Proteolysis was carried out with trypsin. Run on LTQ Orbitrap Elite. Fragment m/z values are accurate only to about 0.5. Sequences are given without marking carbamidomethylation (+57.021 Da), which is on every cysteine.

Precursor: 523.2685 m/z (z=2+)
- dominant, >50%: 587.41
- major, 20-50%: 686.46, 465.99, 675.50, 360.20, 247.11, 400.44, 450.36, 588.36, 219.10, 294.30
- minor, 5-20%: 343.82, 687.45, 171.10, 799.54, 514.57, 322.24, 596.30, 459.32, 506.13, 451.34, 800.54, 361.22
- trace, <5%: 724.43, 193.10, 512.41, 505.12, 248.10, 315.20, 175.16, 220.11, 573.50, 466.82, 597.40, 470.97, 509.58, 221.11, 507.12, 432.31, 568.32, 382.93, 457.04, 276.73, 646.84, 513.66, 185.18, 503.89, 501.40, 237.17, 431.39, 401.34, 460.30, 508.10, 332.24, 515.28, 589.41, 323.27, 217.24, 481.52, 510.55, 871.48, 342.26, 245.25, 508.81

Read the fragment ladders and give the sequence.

The precursor, m/z 523.2685 with charge state 2+, has neutral mass 1044.522 Da.

y series, C-terminal residue first, counted from water plus a proton (19.018):
y1 175.16: +156.14 = R
y2 322.24: +147.08 = F
y3 450.36: +128.12 = K/Q
y4 587.41: +137.05 = H
y5 686.46: +99.05 = V
y6 799.54: +113.08 = L/I
Interval from the last y ion to the full peptide (MH+): 245.99 = tentatively D + M, or F + V, or M(+15.99) + V, order unknown

b series, read from the N-terminus, beginning at a proton (1.007):
b2 247.11: +246.10 = tentatively D + M, or F + V, or M(+15.99) + V, order unknown
b3 360.20: +113.09 = L/I
b4 459.32: +99.12 = V
b5 596.30: +136.98 = H
b6 724.43: +128.13 = K/Q
b7 871.48: +147.05 = F
MH+ - H2O - last b ion: 156.04 = R

So far the sequence reads [246.10]LVH(K/Q)FR, with masses in place of the unread parts. Each L may be isoleucine.

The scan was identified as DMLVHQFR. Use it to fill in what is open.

246.10: DM, 246.067 by calculation
Its calculated mass is 1044.517 Da, and the precursor gives 1044.522.

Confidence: 0.90
Marked peaks: 175.16 = y1; 219.10 = a2; 247.11 = b2; 294.30 = y4(2+); 322.24 = y2; 343.82 = y5(2+); 360.20 = b3; 361.22 = b3 isotope; 400.44 = y6(2+); 432.31 = y3-H2O; 450.36 = y3; 451.34 = y3 isotope; 459.32 = b4; 460.30 = b4 isotope; 465.99 = y7(2+); 514.57 = p-H2O(2+); 568.32 = a5; 587.41 = y4; 588.36 = y4 isotope; 596.30 = b5; 597.40 = b5 isotope; 686.46 = y5; 687.45 = y5 isotope; 724.43 = b6; 799.54 = y6; 800.54 = y6 isotope; 871.48 = b7